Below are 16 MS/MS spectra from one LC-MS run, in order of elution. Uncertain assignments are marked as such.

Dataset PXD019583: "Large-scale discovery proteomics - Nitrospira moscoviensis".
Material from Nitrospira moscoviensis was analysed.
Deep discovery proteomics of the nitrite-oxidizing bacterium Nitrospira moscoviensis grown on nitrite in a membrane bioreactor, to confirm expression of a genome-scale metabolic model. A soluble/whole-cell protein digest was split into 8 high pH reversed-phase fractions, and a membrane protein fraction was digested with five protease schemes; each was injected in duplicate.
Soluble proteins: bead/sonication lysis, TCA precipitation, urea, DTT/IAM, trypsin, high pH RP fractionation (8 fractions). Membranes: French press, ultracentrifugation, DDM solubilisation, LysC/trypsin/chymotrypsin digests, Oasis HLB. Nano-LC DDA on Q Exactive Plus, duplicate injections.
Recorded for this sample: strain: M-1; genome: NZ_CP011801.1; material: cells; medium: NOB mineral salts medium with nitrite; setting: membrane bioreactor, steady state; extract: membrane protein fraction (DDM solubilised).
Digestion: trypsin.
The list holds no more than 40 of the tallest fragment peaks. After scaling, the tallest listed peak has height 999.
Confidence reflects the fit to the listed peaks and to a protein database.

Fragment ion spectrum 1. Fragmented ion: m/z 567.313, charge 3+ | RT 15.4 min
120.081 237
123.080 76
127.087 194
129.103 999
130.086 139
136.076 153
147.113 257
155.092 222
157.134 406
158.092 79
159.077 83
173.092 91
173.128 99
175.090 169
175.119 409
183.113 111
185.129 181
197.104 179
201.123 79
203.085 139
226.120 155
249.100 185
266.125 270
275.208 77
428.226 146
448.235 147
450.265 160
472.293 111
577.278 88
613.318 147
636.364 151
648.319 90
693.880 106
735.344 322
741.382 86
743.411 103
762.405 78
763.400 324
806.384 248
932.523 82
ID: GRVDLTVSLQGGRGQR selected as M+1
How sure: high
Bond coverage: 4 of 15
Matched peaks:
- y(1), 175.119
- y(12)++, 636.364
- y(13)++, 693.880
- y(14)++, 743.411
- b(4), 428.226
- y(1)-NH3, 158.092
- y(6)-NH3, 613.318
- y(7)-NH3, 741.382
- b(2)-NH3, 197.104

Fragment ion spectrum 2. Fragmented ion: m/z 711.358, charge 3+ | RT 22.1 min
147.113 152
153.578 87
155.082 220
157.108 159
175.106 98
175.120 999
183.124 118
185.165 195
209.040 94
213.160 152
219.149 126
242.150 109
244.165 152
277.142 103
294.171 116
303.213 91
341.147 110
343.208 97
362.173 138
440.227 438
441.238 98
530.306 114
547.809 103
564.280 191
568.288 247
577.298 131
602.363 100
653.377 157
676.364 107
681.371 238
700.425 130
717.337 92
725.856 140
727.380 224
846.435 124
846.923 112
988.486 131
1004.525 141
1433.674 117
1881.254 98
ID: RAPDQIPPEERDYFLER selected as M+1
How sure: high
Bond coverage: 6 of 16
Matched peaks:
- y(1), 175.120
- y(5), 727.380
- y(8)++, 564.280
- y(11)++, 725.856
- y(13)++, 846.435
- b(4), 440.227
- b(5), 568.288
- b(6), 681.371
- b(9), 1004.525
- y(1)-H2O, 157.108
- y(11)-NH3, 1433.674
- y(11)-NH3++, 717.337
- a(6), 653.377
- int. QI, 242.150
- int. PDQ, 341.147

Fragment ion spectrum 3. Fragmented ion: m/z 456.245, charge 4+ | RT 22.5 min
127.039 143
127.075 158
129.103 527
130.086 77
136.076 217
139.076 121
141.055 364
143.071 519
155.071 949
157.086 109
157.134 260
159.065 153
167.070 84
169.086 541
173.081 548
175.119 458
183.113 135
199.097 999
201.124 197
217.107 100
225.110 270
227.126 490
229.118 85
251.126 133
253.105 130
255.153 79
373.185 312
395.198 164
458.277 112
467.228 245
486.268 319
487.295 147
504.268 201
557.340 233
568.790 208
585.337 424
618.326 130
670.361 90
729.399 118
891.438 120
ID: TRDLVVEVGRLDYER selected as M+2
How sure: high
Bond coverage: 7 of 14
Matched peaks:
- y(1), 175.119
- y(3), 467.228
- y(8)++, 504.268
- y(9)++, 568.790
- y(10)++, 618.326
- b(3), 373.185
- b(4), 486.268
- b(5), 585.337
- y(3)-H2O++, 225.110
- y(7)-NH3, 891.438
- a(4), 458.277
- a(5), 557.340
- imm. Y, 136.076

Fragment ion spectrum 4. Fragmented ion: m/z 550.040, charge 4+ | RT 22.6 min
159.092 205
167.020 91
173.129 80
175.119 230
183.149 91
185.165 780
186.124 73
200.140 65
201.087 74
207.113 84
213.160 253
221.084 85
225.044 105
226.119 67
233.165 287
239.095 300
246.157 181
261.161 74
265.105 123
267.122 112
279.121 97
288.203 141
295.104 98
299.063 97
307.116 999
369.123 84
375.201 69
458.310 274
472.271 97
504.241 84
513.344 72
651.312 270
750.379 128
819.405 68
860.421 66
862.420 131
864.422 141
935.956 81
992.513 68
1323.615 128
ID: IVIFSGGAKSEDKNVFEEAR selected as M+1
How sure: very high
Bond coverage: 12 of 19
Matched peaks:
- y(1), 175.119
- y(2), 246.157
- y(3), 375.201
- y(4), 504.241
- y(5), 651.312
- y(6), 750.379
- y(7), 864.422
- y(8), 992.513
- y(11), 1323.615
- y(16)++, 862.420
- y(17)++, 935.956
- b(2), 213.160
- b(10)-NH3++, 472.271
- a(2), 185.165
- int. AK, 200.140
- int. EA, 201.087
- int. IF-CO, 233.165
- int. IF, 261.161

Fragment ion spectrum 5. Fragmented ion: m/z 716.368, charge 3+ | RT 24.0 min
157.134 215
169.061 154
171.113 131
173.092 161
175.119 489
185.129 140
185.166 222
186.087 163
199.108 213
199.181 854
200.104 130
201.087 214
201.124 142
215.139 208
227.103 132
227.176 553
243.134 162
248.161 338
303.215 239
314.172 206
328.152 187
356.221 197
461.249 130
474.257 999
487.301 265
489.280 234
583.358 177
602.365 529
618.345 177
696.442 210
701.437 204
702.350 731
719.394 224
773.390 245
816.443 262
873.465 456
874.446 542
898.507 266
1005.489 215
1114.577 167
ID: VRVVELSDTDSAGPTMAQIR selected as M+2
How sure: high
Bond coverage: 10 of 19
Matched peaks:
- y(1), 175.119
- y(4), 487.301
- y(5), 618.345
- y(6), 719.394
- y(7), 816.443
- y(8), 873.465
- b(5), 583.358
- b(6), 696.442
- b(8), 898.507
- b(10), 1114.577

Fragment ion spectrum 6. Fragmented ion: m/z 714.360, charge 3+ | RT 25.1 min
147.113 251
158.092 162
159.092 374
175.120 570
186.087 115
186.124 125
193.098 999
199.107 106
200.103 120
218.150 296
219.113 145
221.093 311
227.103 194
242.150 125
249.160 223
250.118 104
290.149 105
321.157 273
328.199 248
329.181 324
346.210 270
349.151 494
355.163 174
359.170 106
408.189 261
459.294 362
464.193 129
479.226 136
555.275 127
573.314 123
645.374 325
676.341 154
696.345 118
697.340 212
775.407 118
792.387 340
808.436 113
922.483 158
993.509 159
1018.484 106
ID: GYQLKSDPEQANYWIQAK selected as M+2
How sure: very high
Bond coverage: 12 of 17
Matched peaks:
- y(1), 147.113
- y(2), 218.150
- y(3), 346.210
- y(4), 459.294
- y(5), 645.374
- y(6), 808.436
- y(7), 922.483
- y(8), 993.509
- b(2), 221.093
- b(3), 349.151
- b(7), 792.387
- b(9), 1018.484
- y(3)-H2O, 328.199
- y(3)-NH3, 329.181
- a(2), 193.098
- a(3), 321.157
- int. AN-CO, 158.092
- int. AN, 186.087
- int. PE-CO, 199.107
- int. QA, 200.103
- int. PE, 227.103
- int. QL, 242.150
- int. PEQ, 355.163
- int. NYW, 464.193
- imm. W, 159.092

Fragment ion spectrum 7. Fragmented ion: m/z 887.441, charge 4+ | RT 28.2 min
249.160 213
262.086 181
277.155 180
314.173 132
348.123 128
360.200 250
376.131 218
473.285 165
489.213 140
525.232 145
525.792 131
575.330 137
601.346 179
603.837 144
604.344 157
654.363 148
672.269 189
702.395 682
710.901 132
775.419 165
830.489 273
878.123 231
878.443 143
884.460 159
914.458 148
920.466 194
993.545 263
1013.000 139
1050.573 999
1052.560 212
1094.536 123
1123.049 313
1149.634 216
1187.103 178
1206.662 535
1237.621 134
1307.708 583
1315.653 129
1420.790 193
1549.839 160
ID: AELNNM(+15.99)VQGVTKGYEQSMEITGVGYKTQIQGR selected as M+1
How sure: moderate
Also possible: AELNNM(+15.99)VQ(+0.98)GVTKGYEQSMEITGVGYKTQIQGR (very low); AELNN(+0.98)M(+15.99)VQGVTKGYEQSMEITGVGYKTQIQGR (very low)
Matched peaks, taking the likeliest candidate:
- y(3), 360.200
- y(4), 473.285
- y(5), 601.346
- y(6), 702.395
- y(7), 830.489
- y(8), 993.545
- y(9), 1050.573
- y(9)++, 525.792
- y(10), 1149.634
- y(10)++, 575.330
- y(11), 1206.662
- y(11)++, 603.837
- y(12), 1307.708
- y(12)++, 654.363
- y(13), 1420.790
- y(13)++, 710.901
- y(14), 1549.839
- y(14)++, 775.419
- y(16)++, 884.460
- y(18)++, 1013.000
- y(19)++, 1094.536
- y(20)++, 1123.049
- y(21)++, 1187.103
- y(22)++, 1237.621
- y(24)++, 1315.653
- b(3), 314.173
- b(5)-NH3, 525.232
- b(6)-NH3, 672.269
- int. NM(+15.99), 262.086
- int. SME, 348.123
- int. NNM(+15.99), 376.131
- int. LNNM(+15.99), 489.213
- y(11)++ M+1, 604.344

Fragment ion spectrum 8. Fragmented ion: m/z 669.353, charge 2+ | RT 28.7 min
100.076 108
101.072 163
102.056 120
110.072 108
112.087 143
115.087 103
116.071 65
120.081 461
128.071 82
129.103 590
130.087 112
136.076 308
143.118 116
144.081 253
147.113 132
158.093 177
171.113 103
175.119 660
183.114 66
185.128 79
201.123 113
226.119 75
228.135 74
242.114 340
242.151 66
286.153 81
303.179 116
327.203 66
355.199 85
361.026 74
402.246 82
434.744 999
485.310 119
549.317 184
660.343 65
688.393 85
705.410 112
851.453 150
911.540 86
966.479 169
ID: (+27.99)-VNLDYRFVGAR
How sure: high
Bond coverage: 9 of 10
Matched peaks:
- y(1), 175.119
- y(3), 303.179
- y(4), 402.246
- y(5), 549.317
- y(6), 705.410
- y(7)++, 434.744
- b(1), 128.071
- b(2), 242.114
- b(3), 355.199
- y(1)-NH3, 158.093
- y(3)-NH3, 286.153
- y(6)-NH3, 688.393
- y(7)-NH3, 851.453
- y(8)-NH3, 966.479
- a(1), 100.076
- a(3), 327.203
- precursor-H2O++, 660.343
- int. NL, 228.135
- imm. R-NH3, 112.087
- imm. F, 120.081
- imm. Y, 136.076

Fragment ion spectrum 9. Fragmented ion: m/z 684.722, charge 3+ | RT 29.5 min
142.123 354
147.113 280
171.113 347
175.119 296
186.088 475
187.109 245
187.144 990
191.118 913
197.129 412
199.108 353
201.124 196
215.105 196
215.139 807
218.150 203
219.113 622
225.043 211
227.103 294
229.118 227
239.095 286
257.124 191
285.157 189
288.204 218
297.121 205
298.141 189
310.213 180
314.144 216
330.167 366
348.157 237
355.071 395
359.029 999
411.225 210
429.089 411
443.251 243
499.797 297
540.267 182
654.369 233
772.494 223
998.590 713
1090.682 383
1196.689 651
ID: LTLDVGQQPTPEALEKLAK selected as M+1
How sure: high
Bond coverage: 7 of 18
Matched peaks:
- y(1), 147.113
- y(2), 218.150
- y(7), 772.494
- y(9), 998.590
- y(9)++, 499.797
- y(11), 1196.689
- b(2), 215.139
- b(4), 443.251
- y(2)-NH3, 201.124
- y(12)-NH3++, 654.369
- b(2)-H2O, 197.129
- b(3)-H2O, 310.213
- a(2), 187.144
- int. VGQ, 285.157
- int. PEA, 298.141
- int. GQQ, 314.144
- int. TLD, 330.167
- int. PEAL, 411.225
- int. PEALE, 540.267

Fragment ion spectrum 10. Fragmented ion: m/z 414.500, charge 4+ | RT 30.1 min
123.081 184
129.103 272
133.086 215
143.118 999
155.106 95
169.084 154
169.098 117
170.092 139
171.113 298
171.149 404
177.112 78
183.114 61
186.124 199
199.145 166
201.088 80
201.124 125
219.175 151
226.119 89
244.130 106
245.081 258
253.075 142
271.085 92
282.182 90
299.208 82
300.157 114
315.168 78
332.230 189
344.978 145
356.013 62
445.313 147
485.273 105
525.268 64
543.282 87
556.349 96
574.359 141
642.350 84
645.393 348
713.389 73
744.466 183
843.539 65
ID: GIDKAVEVVVAELK(+57.02)K
How sure: moderate
Matched peaks:
- y(2), 332.230
- y(3), 445.313
- y(4), 574.359
- y(5), 645.393
- y(6), 744.466
- y(7), 843.539
- b(2), 171.113
- b(5), 485.273
- b(7), 713.389
- y(1)-H2O, 129.103
- y(4)-H2O, 556.349
- a(2), 143.118
- int. VV-CO, 171.149
- int. VV, 199.145
- int. AE, 201.088
- int. DK, 244.130
- int. LK(+57.02), 299.208
- int. AVE, 300.157
- int. DKA, 315.168

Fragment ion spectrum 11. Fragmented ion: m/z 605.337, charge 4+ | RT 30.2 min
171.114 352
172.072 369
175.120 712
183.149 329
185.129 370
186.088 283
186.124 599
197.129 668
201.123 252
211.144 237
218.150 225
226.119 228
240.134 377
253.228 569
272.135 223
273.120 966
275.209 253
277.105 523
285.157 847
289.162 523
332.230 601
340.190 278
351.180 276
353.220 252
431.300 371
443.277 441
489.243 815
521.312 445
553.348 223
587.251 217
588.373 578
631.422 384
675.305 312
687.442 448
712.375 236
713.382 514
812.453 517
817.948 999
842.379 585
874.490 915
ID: SGQINGLIGGLRGAAEYESLVGKK selected as M+1
How sure: moderate
Also possible: SGQIN(+0.98)GLIGGLRGAAEYESLVGKK (very low)
Matched peaks, taking the likeliest candidate:
- y(2), 275.209
- y(3), 332.230
- y(4), 431.300
- y(6), 631.422
- y(6)+++, 211.144
- y(16)++, 817.948
- y(17)++, 874.490
- b(3), 273.120
- int. ING, 285.157

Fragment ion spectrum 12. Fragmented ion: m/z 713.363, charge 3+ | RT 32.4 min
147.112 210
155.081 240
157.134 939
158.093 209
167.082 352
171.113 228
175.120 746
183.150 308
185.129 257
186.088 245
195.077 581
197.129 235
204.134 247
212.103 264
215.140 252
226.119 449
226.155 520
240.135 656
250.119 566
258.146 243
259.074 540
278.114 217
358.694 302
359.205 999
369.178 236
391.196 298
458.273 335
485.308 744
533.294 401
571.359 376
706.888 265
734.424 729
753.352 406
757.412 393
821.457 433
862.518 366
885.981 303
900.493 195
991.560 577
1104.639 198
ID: QM(+15.99)FGPGVDNAIEKYLVPSR selected as M+1
How sure: low
Also possible: QM(+15.99)FGPGVDN(+0.98)AIEKYLVPSR (very low); Q(+0.98)M(+15.99)FGPGVDNAIEKYLVPSR (very low)
Matched peaks, taking the likeliest candidate:
- y(1), 175.120
- y(3), 359.205
- y(4), 458.273
- y(5), 571.359
- y(6), 734.424
- y(7), 862.518
- y(8), 991.560
- y(9), 1104.639
- y(1)-NH3, 158.093
- b(2)-CH4SO, 212.103
- b(2)-NH3, 259.074
- int. PGVD, 369.178

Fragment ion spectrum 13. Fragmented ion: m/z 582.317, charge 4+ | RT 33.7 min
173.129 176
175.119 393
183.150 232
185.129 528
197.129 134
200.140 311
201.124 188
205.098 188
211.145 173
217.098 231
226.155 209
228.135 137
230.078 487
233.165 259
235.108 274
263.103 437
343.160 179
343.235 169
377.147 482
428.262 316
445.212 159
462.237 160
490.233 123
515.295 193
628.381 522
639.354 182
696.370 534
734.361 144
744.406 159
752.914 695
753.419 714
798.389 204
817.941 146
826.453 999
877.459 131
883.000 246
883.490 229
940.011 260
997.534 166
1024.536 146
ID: ALFDNLFLNSKRYDLSPVGR selected as M+1
How sure: very high
Bond coverage: 12 of 19
Matched peaks:
- y(1), 175.119
- y(4), 428.262
- y(5), 515.295
- y(6), 628.381
- y(11)++, 639.354
- y(12)++, 696.370
- y(13)++, 752.914
- y(14)++, 826.453
- y(15)++, 883.000
- y(16)++, 940.011
- y(17)++, 997.534
- b(2), 185.129
- y(13)-NH3++, 744.406
- y(14)-NH3++, 817.941
- int. LS-CO, 173.129
- int. PV, 197.129
- int. NL-CO, 200.140
- int. LS, 201.124
- int. NL, 228.135
- int. DN, 230.078
- int. FD-CO, 235.108
- int. FD, 263.103
- int. DNL, 343.160
- int. FDN, 377.147
- int. FLNS, 462.237
- int. LFDN, 490.233
- y(13)++ M+1, 753.419

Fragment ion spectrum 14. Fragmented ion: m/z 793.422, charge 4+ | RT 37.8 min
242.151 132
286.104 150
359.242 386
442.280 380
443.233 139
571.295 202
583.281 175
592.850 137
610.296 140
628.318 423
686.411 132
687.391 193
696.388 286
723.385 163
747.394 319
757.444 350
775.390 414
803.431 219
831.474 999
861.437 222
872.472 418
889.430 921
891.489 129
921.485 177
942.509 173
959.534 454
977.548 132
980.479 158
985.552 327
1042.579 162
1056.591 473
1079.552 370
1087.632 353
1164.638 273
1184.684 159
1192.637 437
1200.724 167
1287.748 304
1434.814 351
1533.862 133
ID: SRAQQGFNPTETATFVFSLKQPLFDAIR selected as M+1
How sure: very high
Bond coverage: 13 of 27
Matched peaks:
- y(3), 359.242
- y(7), 831.474
- y(8), 959.534
- y(9), 1087.632
- y(10), 1200.724
- y(11), 1287.748
- y(12), 1434.814
- y(17)++, 977.548
- b(4), 443.233
- b(5), 571.295
- b(6), 628.318
- b(7), 775.390
- b(8), 889.430
- y(8)-NH3, 942.509
- a(7), 747.394
- a(8), 861.437

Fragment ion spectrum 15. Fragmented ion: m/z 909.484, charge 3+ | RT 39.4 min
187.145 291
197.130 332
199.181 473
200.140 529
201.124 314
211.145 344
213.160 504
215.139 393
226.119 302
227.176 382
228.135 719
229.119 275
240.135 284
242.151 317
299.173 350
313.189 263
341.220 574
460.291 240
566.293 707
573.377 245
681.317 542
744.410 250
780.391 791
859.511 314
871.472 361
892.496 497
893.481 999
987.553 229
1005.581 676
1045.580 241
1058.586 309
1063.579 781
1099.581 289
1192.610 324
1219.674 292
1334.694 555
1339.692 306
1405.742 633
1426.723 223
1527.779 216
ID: LVMKDVGQVEVTSFEGLLVDYVER selected as M+1
How sure: very high
Bond coverage: 12 of 23
Matched peaks:
- y(4), 566.293
- y(5), 681.317
- y(6), 780.391
- y(7), 893.481
- y(9), 1063.579
- y(10), 1192.610
- y(11), 1339.692
- y(12), 1426.723
- y(13), 1527.779
- b(2), 213.160
- b(8), 871.472
- b(10), 1099.581
- y(9)-H2O, 1045.580
- b(4)-NH3++, 228.135
- int. LL-CO, 199.181
- int. VT, 201.124
- int. LL, 227.176
- int. VE, 229.119

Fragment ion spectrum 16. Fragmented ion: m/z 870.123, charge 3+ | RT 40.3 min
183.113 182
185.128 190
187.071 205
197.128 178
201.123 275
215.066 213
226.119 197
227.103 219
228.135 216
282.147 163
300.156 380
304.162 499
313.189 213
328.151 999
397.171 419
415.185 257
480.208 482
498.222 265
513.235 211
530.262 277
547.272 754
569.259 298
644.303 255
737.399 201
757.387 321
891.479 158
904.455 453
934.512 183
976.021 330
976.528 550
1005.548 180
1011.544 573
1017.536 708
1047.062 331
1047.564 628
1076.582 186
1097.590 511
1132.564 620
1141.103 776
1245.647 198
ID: (+27.99)-DALSTAAGILREHIDIFINPEER
How sure: high
Bond coverage: 15 of 22
Matched peaks:
- y(2), 304.162
- y(4), 530.262
- y(5), 644.303
- y(6), 757.387
- y(7), 904.455
- y(8), 1017.536
- y(9), 1132.564
- y(10), 1245.647
- y(16)++, 976.021
- y(17)++, 1011.544
- y(18)++, 1047.062
- y(20)++, 1141.103
- b(2), 215.066
- b(3), 328.151
- b(4), 415.185
- b(11), 1097.590
- y(4)-NH3, 513.235
- b(4)-H2O, 397.171
- b(5)-H2O, 498.222
- b(6)-H2O, 569.259
- a(2), 187.071
- a(3), 300.156
- int. LS-H2O, 183.113
- int. AL, 185.128
- int. LS, 201.123
- int. PE, 227.103
- int. IN, 228.135
- int. AAGI, 313.189
- y(16)++ M+1, 976.528
- y(18)++ M+1, 1047.564